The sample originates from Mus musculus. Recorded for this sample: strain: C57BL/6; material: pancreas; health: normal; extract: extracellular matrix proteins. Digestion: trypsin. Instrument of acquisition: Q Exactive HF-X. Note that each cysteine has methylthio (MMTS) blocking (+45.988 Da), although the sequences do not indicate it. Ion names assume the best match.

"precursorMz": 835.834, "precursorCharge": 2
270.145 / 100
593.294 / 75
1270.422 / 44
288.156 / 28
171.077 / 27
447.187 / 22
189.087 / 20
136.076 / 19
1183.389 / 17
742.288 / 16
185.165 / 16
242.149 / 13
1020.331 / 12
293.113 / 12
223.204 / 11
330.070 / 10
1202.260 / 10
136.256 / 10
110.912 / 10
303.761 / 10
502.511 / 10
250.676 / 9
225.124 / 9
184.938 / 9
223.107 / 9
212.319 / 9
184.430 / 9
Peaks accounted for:
imm(Y) 136.076
b2-18 171.077
b2 189.087
b3-18 270.145
b3 288.156
YE internal 293.113
PGYE internal 447.187
y5 593.294
y6 742.288
y8 1020.331
y9 1183.389
y10 1270.422
Sequence: STVISYECCPGYEK (99%)
Modified residues: only the fixed ones | Monoisotopic mass: 1669.6496 Da | Share of listed intensity explained: 72% | Backbone bonds with an ion: 7 of 13 | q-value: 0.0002 | Source protein: Transforming growth factor-beta-induced protein ig-h3 (Tgfbi, P82198) | Protein's organism: Mus musculus | Precursor neutral mass: 1669.653 Da | Order not shown by the fragments: S1-T2, E7-C8, P10-K14